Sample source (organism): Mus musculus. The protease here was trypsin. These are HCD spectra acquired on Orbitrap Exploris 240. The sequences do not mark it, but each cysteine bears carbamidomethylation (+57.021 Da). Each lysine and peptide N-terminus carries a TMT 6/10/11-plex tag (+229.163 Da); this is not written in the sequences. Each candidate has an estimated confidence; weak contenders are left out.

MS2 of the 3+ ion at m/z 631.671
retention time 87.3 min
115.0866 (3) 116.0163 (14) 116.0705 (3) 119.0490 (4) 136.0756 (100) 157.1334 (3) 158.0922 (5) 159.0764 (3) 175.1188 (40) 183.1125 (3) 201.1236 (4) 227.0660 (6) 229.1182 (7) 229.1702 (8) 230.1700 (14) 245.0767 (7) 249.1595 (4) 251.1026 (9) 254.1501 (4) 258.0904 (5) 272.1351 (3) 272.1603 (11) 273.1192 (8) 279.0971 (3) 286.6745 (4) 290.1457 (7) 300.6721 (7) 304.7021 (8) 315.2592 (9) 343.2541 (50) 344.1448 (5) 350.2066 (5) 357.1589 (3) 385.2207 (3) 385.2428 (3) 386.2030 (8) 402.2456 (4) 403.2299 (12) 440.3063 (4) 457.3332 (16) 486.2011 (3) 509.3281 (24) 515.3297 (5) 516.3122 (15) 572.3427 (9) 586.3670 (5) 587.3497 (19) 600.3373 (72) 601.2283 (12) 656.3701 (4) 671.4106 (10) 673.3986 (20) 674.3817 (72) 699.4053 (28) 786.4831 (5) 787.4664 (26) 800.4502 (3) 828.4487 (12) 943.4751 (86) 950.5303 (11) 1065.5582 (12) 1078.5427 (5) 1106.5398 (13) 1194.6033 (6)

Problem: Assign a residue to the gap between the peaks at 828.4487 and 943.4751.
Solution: Observed 115.0264, residue mass 115.0269, matched to aspartate (D).

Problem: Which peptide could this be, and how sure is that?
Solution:
- LPCVEDYLSAILN(+0.98)R [99%]

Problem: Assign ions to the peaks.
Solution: 136.0756 imm. Y; 943.4751 b6; 600.3373 b3; 674.3817 y6; 343.2541 b1; 175.1188 y1; 699.4053 b4; 787.4664 y7; 587.3497 y5; 516.3122 y4; 230.1700 tag ion; 1106.5398 b7; 828.4487 b5; 1065.5582 y9; 601.2283 int. PCVED; 403.2299 y3; 950.5303 y8; 272.1603 int. LSA; 671.4106 a4; 315.2592 a1; 572.3427 a3; 251.1026 int. DY-CO; 273.1192 y2-NH3; 386.2030 y3-NH3; 245.0767 int. ED; 290.1457 y2; 229.1182 int. VE; 1194.6033 y10; 227.0660 int. ED-H2O; 1078.5427 a7; 258.0904 int. PC; 158.0922 y1-NH3; 344.1448 int. VED; 254.1501 int. LSA-H2O; 201.1236 int. LS; 656.3701 y6-H2O; 440.3063 b2; 279.0971 int. DY; 385.2428 int. LSAI; 385.2207 y3-H2O; 800.4502 a5; 159.0764 int. SA; 357.1589 int. PCV; 272.1351 y2-H2O; 183.1125 int. LS-H2O; 486.2011 int. PCVE

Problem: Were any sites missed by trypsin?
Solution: The peptide contains none.

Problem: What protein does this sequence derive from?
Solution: Albumin (Alb, P07724), residues 470 to 483.

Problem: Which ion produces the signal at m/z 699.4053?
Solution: m/z 699.4053 = b4; the first 4 residues (LPCV), charge 1+.